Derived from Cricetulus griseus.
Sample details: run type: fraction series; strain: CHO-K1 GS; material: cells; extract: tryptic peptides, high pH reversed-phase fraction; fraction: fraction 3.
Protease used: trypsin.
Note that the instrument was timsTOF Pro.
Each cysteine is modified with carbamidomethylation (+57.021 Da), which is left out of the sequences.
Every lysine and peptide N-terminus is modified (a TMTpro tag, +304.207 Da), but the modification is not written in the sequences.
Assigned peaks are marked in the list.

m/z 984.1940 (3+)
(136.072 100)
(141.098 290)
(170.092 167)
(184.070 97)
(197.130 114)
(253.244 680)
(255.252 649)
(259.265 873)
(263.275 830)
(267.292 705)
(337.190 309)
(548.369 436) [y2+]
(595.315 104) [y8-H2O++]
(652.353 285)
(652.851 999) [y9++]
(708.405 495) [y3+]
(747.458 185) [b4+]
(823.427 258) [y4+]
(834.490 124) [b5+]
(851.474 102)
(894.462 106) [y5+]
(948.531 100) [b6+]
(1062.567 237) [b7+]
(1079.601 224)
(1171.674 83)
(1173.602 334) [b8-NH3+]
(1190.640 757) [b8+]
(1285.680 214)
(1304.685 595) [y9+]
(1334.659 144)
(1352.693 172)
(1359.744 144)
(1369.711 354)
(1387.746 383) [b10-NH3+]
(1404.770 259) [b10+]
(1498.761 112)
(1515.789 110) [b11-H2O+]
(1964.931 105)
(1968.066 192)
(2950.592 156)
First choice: TLDLSNNQLTEIPAELADCPK - secure
Modified residues: only the fixed ones
Theoretical neutral mass: 2949.5614 Da
Matched intensity: 44%
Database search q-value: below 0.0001
Precursor neutral mass: 2949.560 Da
Residues whose order the peaks leave open: T1-L4, L9-T10, E11-I12, P13-L16, P20-K21